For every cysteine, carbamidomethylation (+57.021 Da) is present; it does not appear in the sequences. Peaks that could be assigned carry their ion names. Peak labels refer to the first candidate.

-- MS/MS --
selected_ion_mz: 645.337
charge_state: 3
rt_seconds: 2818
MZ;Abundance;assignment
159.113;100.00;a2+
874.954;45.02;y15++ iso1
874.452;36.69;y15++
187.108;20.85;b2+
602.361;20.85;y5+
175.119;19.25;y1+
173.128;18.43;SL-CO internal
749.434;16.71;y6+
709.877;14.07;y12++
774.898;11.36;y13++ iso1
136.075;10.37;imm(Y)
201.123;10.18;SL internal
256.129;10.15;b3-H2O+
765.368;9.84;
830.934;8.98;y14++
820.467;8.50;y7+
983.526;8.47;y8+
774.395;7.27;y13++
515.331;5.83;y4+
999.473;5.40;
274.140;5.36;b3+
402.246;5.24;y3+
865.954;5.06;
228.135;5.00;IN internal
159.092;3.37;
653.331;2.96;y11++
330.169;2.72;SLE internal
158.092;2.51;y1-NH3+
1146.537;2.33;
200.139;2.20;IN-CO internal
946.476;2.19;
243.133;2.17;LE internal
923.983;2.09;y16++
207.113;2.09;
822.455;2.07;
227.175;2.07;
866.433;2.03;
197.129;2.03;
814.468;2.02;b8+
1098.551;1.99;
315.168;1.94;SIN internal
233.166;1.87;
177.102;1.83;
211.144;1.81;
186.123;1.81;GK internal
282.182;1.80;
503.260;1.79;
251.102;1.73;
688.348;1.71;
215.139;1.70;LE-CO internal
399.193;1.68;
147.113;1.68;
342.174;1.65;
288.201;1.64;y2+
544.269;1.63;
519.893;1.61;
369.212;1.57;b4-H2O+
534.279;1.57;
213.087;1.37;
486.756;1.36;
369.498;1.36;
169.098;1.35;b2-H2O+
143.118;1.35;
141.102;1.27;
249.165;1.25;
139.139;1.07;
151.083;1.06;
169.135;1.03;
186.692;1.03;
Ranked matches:
#1 SVSLEIGKDYAFSINLR + a sodium ion in place of a proton (+21.982 Da) (site open) | good, 90%

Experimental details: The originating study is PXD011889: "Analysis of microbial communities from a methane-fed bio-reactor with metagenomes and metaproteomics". Microbial communities from a methane-fed bioreactor using selenate as the electron acceptor were studied to link community members to methane oxidation and selenate reduction. Metagenomes from biological replicates served as the protein database for metaproteomic detection of expressed proteins. Protease for the digest: trypsin. Acquisition: HCD on Q Exactive Plus.